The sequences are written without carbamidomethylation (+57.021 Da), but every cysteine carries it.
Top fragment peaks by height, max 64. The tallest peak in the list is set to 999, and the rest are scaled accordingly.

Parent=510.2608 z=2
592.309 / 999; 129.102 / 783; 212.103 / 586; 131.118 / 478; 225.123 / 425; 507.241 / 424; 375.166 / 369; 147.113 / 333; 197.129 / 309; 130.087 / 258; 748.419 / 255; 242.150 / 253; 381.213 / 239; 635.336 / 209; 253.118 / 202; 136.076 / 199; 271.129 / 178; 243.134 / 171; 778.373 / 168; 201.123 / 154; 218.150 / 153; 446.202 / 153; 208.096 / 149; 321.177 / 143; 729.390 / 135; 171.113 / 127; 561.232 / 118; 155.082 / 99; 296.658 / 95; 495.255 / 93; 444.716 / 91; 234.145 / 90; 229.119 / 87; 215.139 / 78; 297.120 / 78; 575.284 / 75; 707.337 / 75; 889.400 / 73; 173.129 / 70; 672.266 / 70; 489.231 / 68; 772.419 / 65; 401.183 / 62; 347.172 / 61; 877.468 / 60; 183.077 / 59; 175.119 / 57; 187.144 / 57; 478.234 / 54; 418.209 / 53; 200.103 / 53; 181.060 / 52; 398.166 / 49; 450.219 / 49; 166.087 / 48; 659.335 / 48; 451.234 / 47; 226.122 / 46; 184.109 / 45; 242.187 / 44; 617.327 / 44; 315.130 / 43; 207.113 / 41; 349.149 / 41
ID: IQADPNYAK
Est. probability: 99%
Also possible: none
Mods: none | Elemental formula: C45H70N12O15 | Precursor error: -1.3 ppm | Intensity explained: 50% | Bond coverage: 7 of 8 | From protein: Tetratricopeptide repeat protein (TDE_1372, Q73MY4) | Location: 145-153 | Taxon: Treponema denticola | Precursor neutral mass: 1018.507 Da | Residues the ladder does not order: I1-Q2
Peaks accounted for:
mz,ion
129.102,y1-H2O
130.087,y1-NH3
136.076,Y immonium
147.113,y1
201.123,y2-NH3
218.150,y2
225.123,b2-NH3
242.150,b2
296.658,y5 2+
315.130,int QAD
349.149,int NYA
375.166,int PNY
381.213,y3
398.166,int ADPN
444.716,y8-H2O 2+
446.202,int PNYA
478.234,y4-NH3
495.255,y4
575.284,y5-NH3
592.309,y5
707.337,y6
778.373,y7
889.400,y8-NH3

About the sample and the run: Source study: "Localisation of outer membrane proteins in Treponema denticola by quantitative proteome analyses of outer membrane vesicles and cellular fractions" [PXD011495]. Source organism: Treponema denticola ATCC 35405. Recorded for this sample: strain: ATCC 35405. Protein cleavage by trypsin. Instrument used: Q Exactive. Fragmentation used: HCD.